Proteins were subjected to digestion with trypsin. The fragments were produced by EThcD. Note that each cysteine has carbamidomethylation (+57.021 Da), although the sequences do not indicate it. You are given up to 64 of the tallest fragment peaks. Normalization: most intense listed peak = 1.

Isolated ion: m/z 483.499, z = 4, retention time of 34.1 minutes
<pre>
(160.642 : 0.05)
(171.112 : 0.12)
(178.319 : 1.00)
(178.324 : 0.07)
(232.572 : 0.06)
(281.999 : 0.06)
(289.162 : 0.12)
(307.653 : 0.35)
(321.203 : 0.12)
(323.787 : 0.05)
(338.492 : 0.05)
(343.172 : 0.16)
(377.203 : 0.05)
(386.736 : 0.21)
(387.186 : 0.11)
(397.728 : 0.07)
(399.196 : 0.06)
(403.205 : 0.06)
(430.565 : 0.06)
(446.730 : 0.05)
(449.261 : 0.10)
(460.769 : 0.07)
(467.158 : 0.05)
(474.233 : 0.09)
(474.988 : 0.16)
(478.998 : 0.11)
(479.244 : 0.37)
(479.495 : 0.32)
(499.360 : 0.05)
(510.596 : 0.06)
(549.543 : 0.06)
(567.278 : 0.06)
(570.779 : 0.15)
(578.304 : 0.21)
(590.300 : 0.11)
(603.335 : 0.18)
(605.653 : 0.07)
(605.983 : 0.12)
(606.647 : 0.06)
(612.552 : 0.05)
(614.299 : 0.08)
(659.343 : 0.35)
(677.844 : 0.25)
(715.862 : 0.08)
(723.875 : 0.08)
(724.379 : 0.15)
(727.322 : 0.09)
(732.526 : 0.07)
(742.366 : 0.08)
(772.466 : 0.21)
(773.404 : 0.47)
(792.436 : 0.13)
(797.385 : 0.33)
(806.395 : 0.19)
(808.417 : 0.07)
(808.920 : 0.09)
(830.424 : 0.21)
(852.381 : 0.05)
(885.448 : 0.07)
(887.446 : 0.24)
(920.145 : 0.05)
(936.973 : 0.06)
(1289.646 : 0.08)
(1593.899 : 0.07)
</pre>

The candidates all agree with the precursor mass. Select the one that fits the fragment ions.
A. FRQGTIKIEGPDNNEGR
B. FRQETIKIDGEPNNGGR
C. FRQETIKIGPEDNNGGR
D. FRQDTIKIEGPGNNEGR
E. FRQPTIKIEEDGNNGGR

B, that is, FRQETIKIDGEPNNGGR.

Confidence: high
Ion assignments: y3 at 289.162, y6^2 at 307.653, c2 at 321.203, z4 at 387.186, y4 at 403.205, y16^4 at 446.730, c3 at 449.261, c7^2 at 460.769, p-H2O^4 at 478.998, p-NH3^4 at 479.244, p-NH3^4 13C at 479.495, b15^3 at 567.278, z11^2 at 570.779, c4 at 578.304, c10^2 at 603.335, y6 at 614.299, b11^2 at 659.343, z13^2 at 677.844, z7 at 727.322, z14^2 at 742.366, c13^2 at 773.404, c6 at 792.436, z15^2 at 806.395, c14^2 at 830.424, c16^2 at 887.446